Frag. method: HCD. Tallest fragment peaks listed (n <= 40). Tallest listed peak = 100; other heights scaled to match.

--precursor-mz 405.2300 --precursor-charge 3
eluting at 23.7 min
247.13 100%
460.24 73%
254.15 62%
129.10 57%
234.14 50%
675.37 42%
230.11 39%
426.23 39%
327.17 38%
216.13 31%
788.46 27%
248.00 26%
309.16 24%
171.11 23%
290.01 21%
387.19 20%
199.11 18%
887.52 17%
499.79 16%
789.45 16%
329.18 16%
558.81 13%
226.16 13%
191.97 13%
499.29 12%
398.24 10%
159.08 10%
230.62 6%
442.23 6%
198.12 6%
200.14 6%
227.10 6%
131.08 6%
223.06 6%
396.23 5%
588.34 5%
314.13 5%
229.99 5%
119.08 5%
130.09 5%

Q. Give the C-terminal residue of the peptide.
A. Lysine, K.

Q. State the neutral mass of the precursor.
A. 1212.668 Da, which is the difference m/z − 1.00728 multiplied by 3.

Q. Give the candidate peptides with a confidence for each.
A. PTQVISKPESK
Probability: 0.99
Also possible: -

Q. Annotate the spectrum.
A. 129.10 -> y1-H2O, 130.09 -> y1-NH3, 171.11 -> a2, 199.11 -> b2, 216.13 -> y2-H2O, 226.16 -> internal KP, 227.10 -> internal PE, 230.11 -> internal TQ, 230.62 -> y4^2+, 234.14 -> y2, 309.16 -> b3-H2O, 314.13 -> internal PES, 327.17 -> b3, 329.18 -> y6-H2O^2+, 398.24 -> a4, 426.23 -> b4, 442.23 -> y4-H2O, 460.24 -> y4, 499.29 -> y9-H2O^2+, 499.79 -> y9-NH3^2+, 558.81 -> y10^2+, 588.34 -> y5, 675.37 -> y6, 788.46 -> y7, 887.52 -> y8

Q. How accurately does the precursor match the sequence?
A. We calculate m/z 405.2311, so the error is -2.7 ppm.

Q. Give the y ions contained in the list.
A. y2, y4, y5, y6, y7, y8 and y10.

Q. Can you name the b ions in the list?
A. b2, b3 and b4.

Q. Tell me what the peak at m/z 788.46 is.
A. m/z 788.46 is assigned as y7, that is, the last 7 residues (ISKPESK), charge 1+.